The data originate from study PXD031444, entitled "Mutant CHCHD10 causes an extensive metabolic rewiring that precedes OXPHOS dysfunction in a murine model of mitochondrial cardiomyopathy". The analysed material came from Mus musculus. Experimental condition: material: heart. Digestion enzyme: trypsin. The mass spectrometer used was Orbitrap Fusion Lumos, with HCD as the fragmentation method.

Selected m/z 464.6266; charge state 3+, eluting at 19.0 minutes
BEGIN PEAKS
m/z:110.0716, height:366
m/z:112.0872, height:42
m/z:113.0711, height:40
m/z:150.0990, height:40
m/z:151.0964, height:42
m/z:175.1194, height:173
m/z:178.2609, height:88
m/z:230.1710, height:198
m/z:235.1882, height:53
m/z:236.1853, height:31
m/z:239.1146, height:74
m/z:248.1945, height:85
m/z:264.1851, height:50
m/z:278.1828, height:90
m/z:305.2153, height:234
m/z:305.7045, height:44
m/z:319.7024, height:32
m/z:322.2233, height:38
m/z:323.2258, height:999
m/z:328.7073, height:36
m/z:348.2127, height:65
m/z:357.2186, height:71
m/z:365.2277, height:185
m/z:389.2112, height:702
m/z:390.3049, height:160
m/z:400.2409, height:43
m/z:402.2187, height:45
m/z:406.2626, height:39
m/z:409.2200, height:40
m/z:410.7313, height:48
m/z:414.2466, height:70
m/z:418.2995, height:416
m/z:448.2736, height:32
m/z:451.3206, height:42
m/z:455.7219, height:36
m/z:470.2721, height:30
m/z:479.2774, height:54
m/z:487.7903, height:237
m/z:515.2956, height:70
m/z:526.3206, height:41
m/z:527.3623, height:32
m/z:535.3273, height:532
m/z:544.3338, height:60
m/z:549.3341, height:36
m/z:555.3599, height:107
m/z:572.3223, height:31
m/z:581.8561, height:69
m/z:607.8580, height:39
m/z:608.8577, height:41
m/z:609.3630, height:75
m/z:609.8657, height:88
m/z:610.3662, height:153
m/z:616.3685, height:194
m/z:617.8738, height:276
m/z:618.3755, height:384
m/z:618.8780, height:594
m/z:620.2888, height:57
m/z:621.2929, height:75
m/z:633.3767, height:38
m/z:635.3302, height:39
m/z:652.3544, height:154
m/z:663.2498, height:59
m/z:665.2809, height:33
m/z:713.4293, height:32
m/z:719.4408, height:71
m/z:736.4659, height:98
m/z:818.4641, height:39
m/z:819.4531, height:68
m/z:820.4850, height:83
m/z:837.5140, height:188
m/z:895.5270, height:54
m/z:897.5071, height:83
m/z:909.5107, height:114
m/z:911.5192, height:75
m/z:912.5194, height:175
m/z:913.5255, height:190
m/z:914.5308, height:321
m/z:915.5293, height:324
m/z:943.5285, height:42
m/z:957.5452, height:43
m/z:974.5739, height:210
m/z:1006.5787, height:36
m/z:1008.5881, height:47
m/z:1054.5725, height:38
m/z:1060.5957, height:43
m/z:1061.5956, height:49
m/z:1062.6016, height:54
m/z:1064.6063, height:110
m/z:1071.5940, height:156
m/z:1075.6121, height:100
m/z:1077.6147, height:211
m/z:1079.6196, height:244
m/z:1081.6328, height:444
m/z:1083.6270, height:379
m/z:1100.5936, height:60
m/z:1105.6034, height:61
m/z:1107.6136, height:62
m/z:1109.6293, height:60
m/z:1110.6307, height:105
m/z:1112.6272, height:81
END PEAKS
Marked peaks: b1 418.2995; imm(H) 110.0716; y6 2+ 487.7903; whole tag 305.2153; y6 974.5739; y5 837.5140; a1 390.3049; b2 555.3599; y4 736.4659; b2 2+ 278.1828; y5-NH3 820.4850; y6-NH3 2+ 479.2774; y6-NH3 957.5452; y1 451.3206; b3 2+ 328.7073; b3-H2O 2+ 319.7024; a2 527.3623
Sequence: [TMTpro]-LHTPSTK[TMTpro]
Match confidence: toss-up
Other contenders: none in contention
Observed mass: 1390.858 Da